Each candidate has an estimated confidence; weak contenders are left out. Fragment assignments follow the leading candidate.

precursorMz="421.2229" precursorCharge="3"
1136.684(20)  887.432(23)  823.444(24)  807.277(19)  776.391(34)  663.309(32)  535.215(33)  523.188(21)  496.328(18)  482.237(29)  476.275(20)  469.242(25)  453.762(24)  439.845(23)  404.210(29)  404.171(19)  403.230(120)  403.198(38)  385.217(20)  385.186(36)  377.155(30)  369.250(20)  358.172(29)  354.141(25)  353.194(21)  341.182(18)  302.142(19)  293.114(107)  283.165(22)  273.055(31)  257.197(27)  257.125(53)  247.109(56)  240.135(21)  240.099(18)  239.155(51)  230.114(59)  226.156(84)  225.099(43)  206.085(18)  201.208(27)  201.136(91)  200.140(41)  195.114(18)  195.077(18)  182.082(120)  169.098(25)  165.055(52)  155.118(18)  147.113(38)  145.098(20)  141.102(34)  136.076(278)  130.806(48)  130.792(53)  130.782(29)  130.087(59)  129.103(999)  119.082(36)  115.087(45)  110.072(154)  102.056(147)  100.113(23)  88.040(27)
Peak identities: y1 = 182.082 | y4 = 535.215 | y5 = 663.309 | y6 = 776.391 | b8++ = 476.275 | y2-H2O = 293.114 | y7-NH3 = 887.432 | b3-NH3 = 341.182 | b4-NH3 = 469.242 | int KSH = 353.194 | int SHE = 354.141 | int TQQ = 358.172 | int KSHE = 482.237 | imm. E = 102.056 | imm. H = 110.072 | imm. Y = 136.076
Peptide: KTQQIKSHEY
Assignment confidence: almost certain, 99%
Alternative assignments: none
Modifications: none; Elemental formula: C55H88N16O18; Matched intensity: 29%; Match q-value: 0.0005; Precursor neutral mass: 1260.647 Da

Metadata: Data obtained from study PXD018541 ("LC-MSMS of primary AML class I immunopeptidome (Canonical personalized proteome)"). The sample was sourced from Homo sapiens. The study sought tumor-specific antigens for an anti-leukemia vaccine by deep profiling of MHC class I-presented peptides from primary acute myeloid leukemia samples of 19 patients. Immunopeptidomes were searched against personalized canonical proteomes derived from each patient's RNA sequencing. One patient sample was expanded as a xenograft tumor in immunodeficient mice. The sample: material: leukemic blasts; clinical group: acute myeloid leukemia; extract: MHC class I peptides. The peptides were measured without protease digestion. The peptides were measured on Q Exactive HF.